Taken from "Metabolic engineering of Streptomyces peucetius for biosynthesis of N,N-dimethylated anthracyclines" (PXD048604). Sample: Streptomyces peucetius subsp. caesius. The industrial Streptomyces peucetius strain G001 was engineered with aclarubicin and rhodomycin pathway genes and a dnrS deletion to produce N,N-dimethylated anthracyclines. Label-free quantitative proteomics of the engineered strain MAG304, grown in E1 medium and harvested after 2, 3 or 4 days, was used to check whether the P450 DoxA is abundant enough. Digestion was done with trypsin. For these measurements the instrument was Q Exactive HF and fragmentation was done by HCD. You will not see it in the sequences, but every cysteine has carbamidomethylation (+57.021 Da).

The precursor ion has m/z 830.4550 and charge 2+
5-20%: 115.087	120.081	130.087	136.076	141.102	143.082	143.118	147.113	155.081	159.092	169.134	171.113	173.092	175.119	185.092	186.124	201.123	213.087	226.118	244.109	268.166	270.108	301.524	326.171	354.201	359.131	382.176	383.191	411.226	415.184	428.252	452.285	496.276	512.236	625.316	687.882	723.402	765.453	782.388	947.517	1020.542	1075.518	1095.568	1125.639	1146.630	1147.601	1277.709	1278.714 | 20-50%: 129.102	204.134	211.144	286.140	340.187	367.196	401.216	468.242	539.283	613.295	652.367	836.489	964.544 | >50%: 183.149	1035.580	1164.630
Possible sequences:
1. LGDPIEAQALLATYGK 99%
PTMs: none
Molecular formula: C75H122N18O24
Mass error: +4.5 ppm
Intensity explained: 77%
Bond coverage: 14 of 15
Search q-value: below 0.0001
Precursor neutral mass: 1658.895 Da
Order not shown by the fragments: L1-G2
Fragment assignments: 147.113: y(1) +K | 204.134: y(2) +G | 367.196: y(3) +Y | 468.242: y(4) +T | 539.283: y(5) +A | 652.367: y(6) +L | 765.453: y(7) +L | 836.489: y(8) +A | 964.544: y(9) +Q | 1035.580: y(10) +A | 1164.630: y(11) +E | 1277.709: y(12) +I | 687.882: y(13)++ +P | 171.113: b(2) +LG | 286.140: b(3) +D | 383.191: b(4) +P | 496.276: b(5) +I | 625.316: b(6) +E | 129.102: y(1)-H2O | 130.087: y(1)-NH3 | 186.124: y(2)-H2O | 947.517: y(9)-NH3 | 1146.630: y(11)-H2O | 1147.601: y(11)-NH3 | 143.118: a(2) | 155.081: AT-H2O internal | 173.092: AT internal | 183.149: PI-CO internal | 185.092: DP-CO internal | 211.144: PI internal | 213.087: DP internal | 270.108: GDP internal | 326.171: DPI internal | 340.187: PIE internal | 411.226: PIEA internal | 136.076: Y immonium | 1278.714: y(12) 13C